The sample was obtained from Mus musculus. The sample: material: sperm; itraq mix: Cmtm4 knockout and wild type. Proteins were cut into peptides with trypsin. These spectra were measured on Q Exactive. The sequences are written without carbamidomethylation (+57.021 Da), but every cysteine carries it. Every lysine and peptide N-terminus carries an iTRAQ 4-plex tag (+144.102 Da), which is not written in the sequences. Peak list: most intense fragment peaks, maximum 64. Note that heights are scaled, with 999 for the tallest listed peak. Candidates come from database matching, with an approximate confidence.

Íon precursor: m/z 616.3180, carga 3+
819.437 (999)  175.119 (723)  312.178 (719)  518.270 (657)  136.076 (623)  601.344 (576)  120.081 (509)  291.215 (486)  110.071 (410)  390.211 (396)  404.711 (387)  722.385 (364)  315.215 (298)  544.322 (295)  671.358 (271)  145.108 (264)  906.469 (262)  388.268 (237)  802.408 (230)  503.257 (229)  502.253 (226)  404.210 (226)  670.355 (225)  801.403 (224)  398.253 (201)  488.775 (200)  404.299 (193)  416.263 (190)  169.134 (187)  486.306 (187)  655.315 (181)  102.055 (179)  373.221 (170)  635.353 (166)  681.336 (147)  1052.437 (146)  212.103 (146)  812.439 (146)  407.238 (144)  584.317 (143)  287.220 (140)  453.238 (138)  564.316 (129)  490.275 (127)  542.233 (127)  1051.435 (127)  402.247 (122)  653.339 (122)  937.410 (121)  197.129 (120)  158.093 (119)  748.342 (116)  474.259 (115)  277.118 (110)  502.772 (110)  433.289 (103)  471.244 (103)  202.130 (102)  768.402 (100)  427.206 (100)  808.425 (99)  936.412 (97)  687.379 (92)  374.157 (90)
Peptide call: GITQGPNESPSAFLER
How sure: almost certain
PTMs: only the fixed ones
Intensity explained: 41%
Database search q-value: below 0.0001
Neutral mass: 1845.932 Da
Order not fixed by the main ion series: P6-N7, F13-E15
Peaks accounted for:
175.119	y(1)
564.316	y(4)
635.353	y(5)
722.385	y(6)
819.437	y(7)
906.469	y(8)
202.130	b(1)
315.215	b(2)
416.263	b(3)
544.322	b(4)
601.344	b(5)
812.439	b(7)
158.093	y(1)-NH3
802.408	y(7)-NH3
398.253	b(3)-H2O
584.317	b(5)-NH3
287.220	a(2)
388.268	a(3)
102.055	Imm-E
120.081	Imm-F
145.108	intact tag